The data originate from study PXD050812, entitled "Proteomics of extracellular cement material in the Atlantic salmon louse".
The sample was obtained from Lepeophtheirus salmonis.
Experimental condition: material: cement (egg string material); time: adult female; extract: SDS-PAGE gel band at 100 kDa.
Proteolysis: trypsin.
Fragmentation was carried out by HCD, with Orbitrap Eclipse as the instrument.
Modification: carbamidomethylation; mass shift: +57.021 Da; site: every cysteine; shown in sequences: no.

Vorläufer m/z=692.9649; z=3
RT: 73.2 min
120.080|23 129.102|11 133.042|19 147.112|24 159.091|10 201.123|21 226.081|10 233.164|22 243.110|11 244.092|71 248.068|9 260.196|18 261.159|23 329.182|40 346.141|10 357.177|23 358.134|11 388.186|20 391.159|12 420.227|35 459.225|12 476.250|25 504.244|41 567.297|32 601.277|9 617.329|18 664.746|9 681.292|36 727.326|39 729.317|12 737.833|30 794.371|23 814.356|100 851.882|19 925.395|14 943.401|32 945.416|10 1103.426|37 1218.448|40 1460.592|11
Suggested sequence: AGDIFLNQDCESCFCLK (confidence 0.99)
Modified residues: only the fixed ones
Chemical formula: C87H133N23O30S3
Monoisotopic mass: 2075.8751 Da
Precursor error: -1.1 ppm
Explained intensity: 75%
Neutral mass: 2075.873 Da
Identified fragments:
- 814.356: y6
- 244.092: b3
- 504.244: b5
- 329.182: a4
- 1218.448: y9
- 727.326: y5
- 1103.426: y8
- 420.227: y3
- 567.297: y4
- 943.401: y7
- 476.250: a5
- 147.112: y1
- 357.177: b4
- 120.080: immonium F
- 261.159: int IF
- 233.164: int IF-CO
- 133.042: immonium C(cam)
- 260.196: y2
- 617.329: b6
- 925.395: y7-H2O
- 358.134: int NQD
- 243.110: int NQ
- 129.102: y1-H2O
- 226.081: b3-H2O
- 248.068: int SC